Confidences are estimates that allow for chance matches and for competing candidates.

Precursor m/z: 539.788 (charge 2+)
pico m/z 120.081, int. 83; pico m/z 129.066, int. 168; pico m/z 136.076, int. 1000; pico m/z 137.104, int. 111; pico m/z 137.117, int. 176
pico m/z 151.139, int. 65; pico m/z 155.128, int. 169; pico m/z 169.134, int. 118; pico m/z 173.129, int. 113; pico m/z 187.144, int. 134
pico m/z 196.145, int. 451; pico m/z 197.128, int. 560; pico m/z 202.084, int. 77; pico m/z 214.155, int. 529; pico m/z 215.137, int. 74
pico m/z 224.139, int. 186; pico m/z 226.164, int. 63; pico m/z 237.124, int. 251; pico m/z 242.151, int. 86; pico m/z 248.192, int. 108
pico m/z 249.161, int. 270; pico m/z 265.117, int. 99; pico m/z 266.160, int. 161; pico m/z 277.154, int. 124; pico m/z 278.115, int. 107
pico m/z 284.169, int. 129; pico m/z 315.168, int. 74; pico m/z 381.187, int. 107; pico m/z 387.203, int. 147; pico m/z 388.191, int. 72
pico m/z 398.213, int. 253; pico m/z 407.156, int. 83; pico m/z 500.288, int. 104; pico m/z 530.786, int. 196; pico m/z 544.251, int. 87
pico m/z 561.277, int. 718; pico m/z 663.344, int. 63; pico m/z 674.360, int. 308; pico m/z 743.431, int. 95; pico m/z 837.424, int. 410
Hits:
1. QIYIYNEK(+8.01): 99%
Modifications: a heavy SILAC label on K8; Calculated monoisotopic mass: 1077.5586 Da; Matched intensity: 67%; Bond coverage: 6 of 7; Protein match: Nuclear pore complex protein Nup93 (NUP93, Q8N1F7); Residues: 188-195; Protein's organism: Homo sapiens; Precursor neutral mass: 1077.561 Da
Peak identities: 136.076 (Y immonium); 137.117 (y1-H2O); 155.128 (y1); 214.155 (a2); 224.139 (b2-H2O); 242.151 (b2); 249.161 (internal-IY-CO); 266.160 (y2-H2O); 277.154 (internal-IY); 278.115 (internal-YN); 284.169 (y2); 381.187 (y3-NH3); 387.203 (b3-H2O); 388.191 (b3-NH3); 398.213 (y3); 407.156 (internal-YNE); 500.288 (b4-H2O); 530.786 (p-H2O++); 544.251 (y4-NH3); 561.277 (y4); 663.344 (b5-H2O); 674.360 (y5); 837.424 (y6)

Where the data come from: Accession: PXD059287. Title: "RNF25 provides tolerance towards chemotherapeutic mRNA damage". The sample was sourced from Homo sapiens. Recorded for this sample: strain: HAP1; material: cells; dose: 5 µM; time: 4 hours; extract: diGly (ubiquitin remnant) peptide enrichment. The protease here was trypsin. MS2 spectra: HCD, acquired on Q Exactive Plus.